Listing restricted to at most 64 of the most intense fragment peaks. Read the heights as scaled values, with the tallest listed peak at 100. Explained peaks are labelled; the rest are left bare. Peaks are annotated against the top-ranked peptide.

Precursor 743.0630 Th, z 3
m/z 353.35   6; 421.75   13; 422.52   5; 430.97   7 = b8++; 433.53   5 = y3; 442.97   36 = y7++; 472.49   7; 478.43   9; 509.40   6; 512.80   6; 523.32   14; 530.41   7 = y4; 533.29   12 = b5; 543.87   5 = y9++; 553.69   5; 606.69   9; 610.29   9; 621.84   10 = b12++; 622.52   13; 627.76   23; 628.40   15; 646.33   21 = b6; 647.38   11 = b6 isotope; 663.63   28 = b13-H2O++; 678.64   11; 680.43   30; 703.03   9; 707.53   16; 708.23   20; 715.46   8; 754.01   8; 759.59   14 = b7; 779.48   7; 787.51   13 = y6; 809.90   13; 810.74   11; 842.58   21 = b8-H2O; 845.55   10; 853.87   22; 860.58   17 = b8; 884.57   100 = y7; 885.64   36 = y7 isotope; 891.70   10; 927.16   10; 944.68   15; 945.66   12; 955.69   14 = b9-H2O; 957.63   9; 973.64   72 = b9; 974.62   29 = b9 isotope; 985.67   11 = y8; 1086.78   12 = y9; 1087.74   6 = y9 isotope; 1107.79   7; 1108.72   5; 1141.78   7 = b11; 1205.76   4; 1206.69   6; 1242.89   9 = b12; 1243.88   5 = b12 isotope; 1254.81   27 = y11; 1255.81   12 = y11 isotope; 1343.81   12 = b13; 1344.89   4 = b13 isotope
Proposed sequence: RSSSDLITLPATTPPC[+57.0215]PTK[+57.0215]K - 0.65; or RSSSDLITLPATTPPC[+57.0215]PTKK[+57.0215] - 0.05
The doubt is over which residue is modified.
Neutral mass: 2226.167 Da

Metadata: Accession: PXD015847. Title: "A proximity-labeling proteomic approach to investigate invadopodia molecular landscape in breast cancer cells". Species of origin: Homo sapiens. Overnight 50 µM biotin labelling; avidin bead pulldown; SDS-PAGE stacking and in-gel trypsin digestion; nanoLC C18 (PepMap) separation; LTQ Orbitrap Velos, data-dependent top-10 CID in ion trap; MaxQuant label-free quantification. Conditions of this sample: strain: MDA-MB-231; material: cells; extract: avidin pulldown of biotinylated proteins. Cleaved with trypsin. Which instrument? LTQ Orbitrap Velos. Fragment m/z values are accurate only to about 0.5.